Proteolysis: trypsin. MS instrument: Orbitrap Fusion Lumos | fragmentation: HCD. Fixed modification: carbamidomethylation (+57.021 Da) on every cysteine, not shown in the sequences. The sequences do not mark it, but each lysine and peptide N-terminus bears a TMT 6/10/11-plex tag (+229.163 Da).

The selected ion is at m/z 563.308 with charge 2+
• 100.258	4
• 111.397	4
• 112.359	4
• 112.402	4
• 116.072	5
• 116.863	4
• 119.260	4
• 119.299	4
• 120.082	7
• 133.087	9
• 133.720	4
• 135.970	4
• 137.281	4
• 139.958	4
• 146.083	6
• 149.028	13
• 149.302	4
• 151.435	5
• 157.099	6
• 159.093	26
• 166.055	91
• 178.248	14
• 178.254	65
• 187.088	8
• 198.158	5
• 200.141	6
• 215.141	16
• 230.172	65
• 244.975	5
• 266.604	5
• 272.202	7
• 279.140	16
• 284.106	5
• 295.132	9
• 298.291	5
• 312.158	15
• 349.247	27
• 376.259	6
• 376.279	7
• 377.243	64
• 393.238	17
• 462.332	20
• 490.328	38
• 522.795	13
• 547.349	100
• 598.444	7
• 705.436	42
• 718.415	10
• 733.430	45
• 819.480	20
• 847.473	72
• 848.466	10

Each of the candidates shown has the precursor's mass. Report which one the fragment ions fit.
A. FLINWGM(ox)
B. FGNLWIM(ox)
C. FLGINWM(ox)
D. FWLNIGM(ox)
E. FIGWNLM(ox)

FIGWNLM(ox), option E.

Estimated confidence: 0.99
Fragment assignments:
ion	m/z
b3	547.349
y1	166.055
b5	847.473
intact tag	230.172
b1	377.243
b4	733.430
a4	705.436
b2	490.328
a1	349.247
Imm-W	159.093
a2	462.332
a5	819.480
y2-64	215.141
y2	279.140
Imm-F	120.082